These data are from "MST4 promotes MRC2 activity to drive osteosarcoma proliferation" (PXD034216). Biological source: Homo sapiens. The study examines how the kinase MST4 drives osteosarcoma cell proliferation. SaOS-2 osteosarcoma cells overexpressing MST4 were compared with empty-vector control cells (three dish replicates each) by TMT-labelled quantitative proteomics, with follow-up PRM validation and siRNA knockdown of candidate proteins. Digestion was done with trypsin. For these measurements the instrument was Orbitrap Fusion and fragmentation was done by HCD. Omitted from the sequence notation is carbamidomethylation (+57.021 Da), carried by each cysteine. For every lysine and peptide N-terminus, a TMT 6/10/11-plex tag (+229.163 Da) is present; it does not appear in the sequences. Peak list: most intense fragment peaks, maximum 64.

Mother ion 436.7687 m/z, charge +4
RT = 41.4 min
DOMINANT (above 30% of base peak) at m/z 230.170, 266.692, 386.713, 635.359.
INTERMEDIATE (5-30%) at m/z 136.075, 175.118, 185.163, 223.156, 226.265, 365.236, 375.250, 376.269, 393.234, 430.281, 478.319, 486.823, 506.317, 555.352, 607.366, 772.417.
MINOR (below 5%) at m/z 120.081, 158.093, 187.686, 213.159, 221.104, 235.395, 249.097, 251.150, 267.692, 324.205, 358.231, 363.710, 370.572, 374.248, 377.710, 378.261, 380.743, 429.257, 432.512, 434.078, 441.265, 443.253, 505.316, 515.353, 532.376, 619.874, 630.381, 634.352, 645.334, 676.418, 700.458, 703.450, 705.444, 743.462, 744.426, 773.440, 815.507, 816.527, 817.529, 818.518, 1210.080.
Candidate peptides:
1) YLEHLVIDKR	almost certain
Modified residues: only the fixed ones | Calculated mass: 1743.0449 Da | Matched intensity: 83% | Bond coverage: 9 of 9 | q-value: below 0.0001 | From protein: Transforming growth factor-beta receptor-associated protein 1 (TGFBRAP1, Q8WUH2) | Residues: 593-602 | Taxon: Homo sapiens | Measured neutral mass: 1743.046 Da
Ions assigned:
y2(2+) 266.692
b3 635.359
b4(2+) 386.713
intact tag 230.170
b1 393.234
y6(2+) 486.823
y5(2+) 430.281
b2 506.317
y1 175.118
a3 607.366
b4 772.417
int. LV-CO 185.163
imm(Y) 136.075
a1 365.236
y7(2+) 555.352
int. HL-CO 223.156
a2 478.319
y3-NH3 630.381
y1-NH3 158.093
y7(3+) 370.572
b5(2+) 443.253
int. HL 251.150
a4 744.426
y4-NH3 743.462
y8(2+) 619.874
y4(2+) 380.743
y3(2+) 324.205
y2 532.376
y2-NH3 515.353
int. LV 213.159
y9(2+) 676.418
precursor-NH3(4+) 432.512
b4-H2O(2+) 377.710